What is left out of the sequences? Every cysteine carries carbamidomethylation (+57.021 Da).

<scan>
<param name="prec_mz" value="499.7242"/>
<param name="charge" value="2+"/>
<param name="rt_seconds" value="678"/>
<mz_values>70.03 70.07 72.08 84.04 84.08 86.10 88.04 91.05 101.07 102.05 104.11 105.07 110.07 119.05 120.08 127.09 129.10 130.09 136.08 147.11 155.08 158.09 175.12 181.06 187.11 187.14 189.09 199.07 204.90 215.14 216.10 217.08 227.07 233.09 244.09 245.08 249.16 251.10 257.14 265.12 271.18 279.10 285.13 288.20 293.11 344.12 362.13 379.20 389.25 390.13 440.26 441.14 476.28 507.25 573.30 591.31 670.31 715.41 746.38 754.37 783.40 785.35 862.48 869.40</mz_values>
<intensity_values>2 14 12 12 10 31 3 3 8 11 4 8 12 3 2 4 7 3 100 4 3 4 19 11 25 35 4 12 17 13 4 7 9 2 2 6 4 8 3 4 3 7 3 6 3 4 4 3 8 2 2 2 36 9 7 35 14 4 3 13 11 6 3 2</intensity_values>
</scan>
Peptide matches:
- EDYN[+0.9840]STLR [low, 50%]
- EDYN[+0.9840]STIR [low, 50%]
Observed mass: 997.434 Da
Matched peaks (top candidate):
136.08  immonium Y
476.28  y4
187.14  TL-CO internal
591.31  y5
86.10  immonium L/I
175.12  y1
215.14  TL internal
754.37  y6
84.04  immonium E-H2O
102.05  a1
227.07  b2-H2O
251.10  DY-CO internal
389.25  y3
217.08  a2
573.30  y5-H2O
279.10  DY internal
288.20  y2
245.08  b2
189.09  ST internal
158.09  y1-NH3
271.18  y2-NH3
88.04  immonium D
869.40  y7
390.13  b3-H2O

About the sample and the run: The analysed material came from Mus musculus. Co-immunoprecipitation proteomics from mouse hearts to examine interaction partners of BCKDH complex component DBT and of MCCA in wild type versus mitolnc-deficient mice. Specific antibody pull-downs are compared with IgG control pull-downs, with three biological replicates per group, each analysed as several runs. Experimental condition: treatment: anti-MCCA antibody pull-down. The enzyme used for digestion was trypsin. Instrument: Q Exactive, HCD.